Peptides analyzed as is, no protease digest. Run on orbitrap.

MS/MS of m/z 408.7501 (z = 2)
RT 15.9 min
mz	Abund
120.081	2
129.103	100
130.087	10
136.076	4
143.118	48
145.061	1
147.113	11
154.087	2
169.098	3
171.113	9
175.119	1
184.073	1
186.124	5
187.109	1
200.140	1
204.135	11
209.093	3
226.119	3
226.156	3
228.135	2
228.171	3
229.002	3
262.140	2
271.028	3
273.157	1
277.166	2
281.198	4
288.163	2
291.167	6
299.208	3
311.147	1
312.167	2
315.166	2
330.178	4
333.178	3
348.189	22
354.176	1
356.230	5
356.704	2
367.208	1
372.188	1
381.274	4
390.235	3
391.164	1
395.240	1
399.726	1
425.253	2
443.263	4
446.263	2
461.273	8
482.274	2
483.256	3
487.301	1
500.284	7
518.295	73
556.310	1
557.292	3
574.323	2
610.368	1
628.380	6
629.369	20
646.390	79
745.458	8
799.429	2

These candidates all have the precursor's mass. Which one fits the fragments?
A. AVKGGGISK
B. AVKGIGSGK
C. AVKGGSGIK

Which one? B, AVKGIGSGK. Counting the matched b and y ions gives 8 for A, 11 for B and 9 for C.

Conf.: almost certain
Ions assigned:
* 147.113 = y1
* 204.135 = y2
* 291.167 = y3
* 348.189 = y4
* 461.273 = y5
* 518.295 = y6
* 646.390 = y7
* 745.458 = y8
* 171.113 = b2
* 299.208 = b3
* 356.230 = b4
* 129.103 = y1-H2O
* 130.087 = y1-NH3
* 186.124 = y2-H2O
* 187.109 = y2-NH3
* 273.157 = y3-H2O
* 330.178 = y4-H2O
* 443.263 = y5-H2O
* 500.284 = y6-H2O
* 628.380 = y7-H2O
* 629.369 = y7-NH3
* 281.198 = b3-H2O
* 226.156 = b5-H2O^2
* 143.118 = a2
* 145.061 = internal GS
* 228.135 = internal GIG
* 228.171 = internal VK
* 315.166 = internal GIGS